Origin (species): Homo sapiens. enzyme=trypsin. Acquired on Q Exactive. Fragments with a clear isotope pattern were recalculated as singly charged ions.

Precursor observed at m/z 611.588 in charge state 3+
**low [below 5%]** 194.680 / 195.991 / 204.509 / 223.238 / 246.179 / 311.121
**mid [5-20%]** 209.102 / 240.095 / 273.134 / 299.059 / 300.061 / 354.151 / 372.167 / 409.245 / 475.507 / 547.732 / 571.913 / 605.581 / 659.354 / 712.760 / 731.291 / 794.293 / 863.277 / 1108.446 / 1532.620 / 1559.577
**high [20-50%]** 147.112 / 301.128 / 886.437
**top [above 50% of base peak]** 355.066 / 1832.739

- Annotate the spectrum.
  1832.739 (precursor); 301.128 (b2); 886.437 (y8); 147.112 (y1); 273.134 (a2); 1532.620 (y13); 1108.446 (y9); 712.760 (b12^2); 409.245 (y3); 794.293 (b13^2); 731.291 (y12^2); 354.151 (b3-18); 372.167 (b3); 605.581 (precursor-18^3); 246.179 (y2)

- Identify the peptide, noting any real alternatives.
  HYAHTDC[+119.0041]PGHADYVK
Assignment confidence: 0.90

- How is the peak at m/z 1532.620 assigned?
  m/z 1532.620 is labelled y13, which refers to the last 13 residues (AHTDCPGHADYVK), charge 1+.

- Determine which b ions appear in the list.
  b2, b3, b12 and b13.

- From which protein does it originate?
  Elongation factor Tu, mitochondrial (TUFM, P49411), residues 124 to 138.

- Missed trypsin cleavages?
  Missed sites: 0.